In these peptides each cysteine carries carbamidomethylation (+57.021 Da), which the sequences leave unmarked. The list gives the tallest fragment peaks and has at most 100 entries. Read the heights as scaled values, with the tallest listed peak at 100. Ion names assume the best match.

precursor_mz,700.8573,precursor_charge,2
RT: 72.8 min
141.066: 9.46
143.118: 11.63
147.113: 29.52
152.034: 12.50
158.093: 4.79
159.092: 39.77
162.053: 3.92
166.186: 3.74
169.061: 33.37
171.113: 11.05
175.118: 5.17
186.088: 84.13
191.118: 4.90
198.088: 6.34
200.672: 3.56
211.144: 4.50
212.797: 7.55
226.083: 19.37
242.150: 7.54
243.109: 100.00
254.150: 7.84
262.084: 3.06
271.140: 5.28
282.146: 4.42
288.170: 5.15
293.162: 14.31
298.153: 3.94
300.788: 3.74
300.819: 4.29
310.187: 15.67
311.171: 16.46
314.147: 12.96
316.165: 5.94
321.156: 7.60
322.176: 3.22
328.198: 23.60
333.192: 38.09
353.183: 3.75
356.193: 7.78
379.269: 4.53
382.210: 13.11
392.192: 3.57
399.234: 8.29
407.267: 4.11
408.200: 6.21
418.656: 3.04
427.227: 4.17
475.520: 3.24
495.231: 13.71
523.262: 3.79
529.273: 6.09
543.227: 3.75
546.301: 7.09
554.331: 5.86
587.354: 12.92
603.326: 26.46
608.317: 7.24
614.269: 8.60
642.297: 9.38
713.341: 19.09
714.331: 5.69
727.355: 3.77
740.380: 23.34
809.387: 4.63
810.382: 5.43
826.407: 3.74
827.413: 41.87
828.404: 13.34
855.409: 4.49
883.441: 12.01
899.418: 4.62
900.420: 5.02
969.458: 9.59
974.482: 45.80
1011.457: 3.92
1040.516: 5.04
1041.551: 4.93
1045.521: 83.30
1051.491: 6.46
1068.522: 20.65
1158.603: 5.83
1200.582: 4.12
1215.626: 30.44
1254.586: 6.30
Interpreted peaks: [(147.113, "y1 +K"), (333.192, "y2 +W"), (546.301, "y4 +NV"), (603.326, "y5 +G"), (740.380, "y6 +H"), (827.413, "y7 +S"), (974.482, "y8 +F"), (1045.521, "y9 +A"), (523.262, "y9²⁺"), (1158.603, "y10 +I"), (1215.626, "y11 +G"), (608.317, "y11²⁺"), (186.088, "b2 +GQ"), (243.109, "b3 +G"), (356.193, "b4 +I"), (427.227, "b5 +A"), (855.409, "b9"), (969.458, "b10 +N"), (1068.522, "b11 +V"), (1254.586, "b12 +W"), (316.165, "y2-NH3"), (529.273, "y4-NH3"), (810.382, "y7-NH3"), (169.061, "b2-NH3"), (226.083, "b3-NH3"), (1051.491, "b11-NH3"), (158.093, "a2"), (328.198, "a4"), (399.234, "a5"), (143.118, "internal-GI-CO"), (171.113, "internal-GI"), (242.150, "internal-GIA"), (271.140, "internal-GNV"), (408.200, "internal-HGNV"), (159.092, "Imm-W")]
Shortlist:
- GQGIAFSHGNVWK - 99%
Modifications: none | Calculated monoisotopic mass: 1399.6997 Da | Explained intensity: 69% | Bonds covered: 11 of 12 | Protein match: Cytochrome P450 2C13, male-specific (Cyp2c13, P20814) | Residues: 109-121 | Organism: Rattus norvegicus | Measured neutral mass: 1399.700 Da | Residues whose order the peaks leave open: G1-Q2

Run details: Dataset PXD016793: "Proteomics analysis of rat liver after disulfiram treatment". The sample comes from Rattus norvegicus. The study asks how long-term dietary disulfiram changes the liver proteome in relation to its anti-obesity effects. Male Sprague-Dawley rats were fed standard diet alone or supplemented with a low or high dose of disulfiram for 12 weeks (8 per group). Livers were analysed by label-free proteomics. Sample details: strain: Sprague-Dawley; material: liver; treatment: disulfiram; dose: 100 mg/kg body weight; medium: standard diet; time: 12 weeks. The proteins were cleaved with trypsin. Spectra were acquired by HCD fragmentation; the instrument was Q Exactive.